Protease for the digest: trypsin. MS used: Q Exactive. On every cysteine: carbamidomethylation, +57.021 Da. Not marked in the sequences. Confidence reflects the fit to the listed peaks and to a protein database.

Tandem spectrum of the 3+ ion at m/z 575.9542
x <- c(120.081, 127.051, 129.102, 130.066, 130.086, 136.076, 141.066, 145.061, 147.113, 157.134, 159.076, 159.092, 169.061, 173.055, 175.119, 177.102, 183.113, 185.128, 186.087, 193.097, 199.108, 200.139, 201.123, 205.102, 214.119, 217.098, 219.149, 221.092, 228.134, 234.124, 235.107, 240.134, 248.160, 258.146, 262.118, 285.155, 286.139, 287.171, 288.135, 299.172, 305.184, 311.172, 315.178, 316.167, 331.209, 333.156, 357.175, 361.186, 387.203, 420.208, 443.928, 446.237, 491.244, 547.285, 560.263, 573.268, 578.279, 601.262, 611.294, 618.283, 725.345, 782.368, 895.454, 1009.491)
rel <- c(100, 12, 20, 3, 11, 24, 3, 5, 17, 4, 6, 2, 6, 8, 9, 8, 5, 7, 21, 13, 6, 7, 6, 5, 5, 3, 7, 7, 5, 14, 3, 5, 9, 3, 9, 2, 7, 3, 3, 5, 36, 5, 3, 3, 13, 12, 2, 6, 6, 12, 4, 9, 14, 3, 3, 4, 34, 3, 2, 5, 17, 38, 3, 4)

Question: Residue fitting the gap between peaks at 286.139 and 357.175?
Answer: The observed gap, 71.036, agrees with the residue mass of alanine (A), 71.037.

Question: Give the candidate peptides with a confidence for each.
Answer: GDIANFVNLGFSADGTK 99%

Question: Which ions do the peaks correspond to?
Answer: immonium F at 120.081, y1-H2O at 129.102, y1-NH3 at 130.086, internal-SA-H2O at 141.066, a2 at 145.061, y1 at 147.113, internal-IA-CO at 157.134, internal-SA at 159.076, b2 at 173.055, internal-IA at 185.128, internal-AN at 186.087, internal-NL-CO at 200.139, internal-VN at 214.119, internal-FS-H2O at 217.098, internal-NL at 228.134, internal-NF-CO at 234.124, internal-FS at 235.107, y2 at 248.160, a3 at 258.146, internal-NF at 262.118, internal-NLG at 285.155, b3 at 286.139, y3-H2O at 287.171, internal-IAN at 299.172, y3 at 305.184, internal-ANF at 333.156, b4 at 357.175, internal-NFV at 361.186, y4 at 420.208, internal-IANF at 446.237, y5 at 491.244, y6-H2O at 560.263, y6 at 578.279, b6-NH3 at 601.262, b6 at 618.283, y7 at 725.345, y8 at 782.368, y9 at 895.454, y10 at 1009.491

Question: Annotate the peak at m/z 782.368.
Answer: For m/z 782.368, the assignment is y8: the last 8 residues (GFSADGTK), charge 1+.

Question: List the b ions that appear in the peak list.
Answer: b2, b3, b4 and b6.

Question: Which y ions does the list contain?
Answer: y1, y2, y3, y4, y5, y6, y7, y8, y9 and y10.

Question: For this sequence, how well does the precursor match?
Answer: From the calculated m/z, 575.9529, an error of +2.2 ppm follows.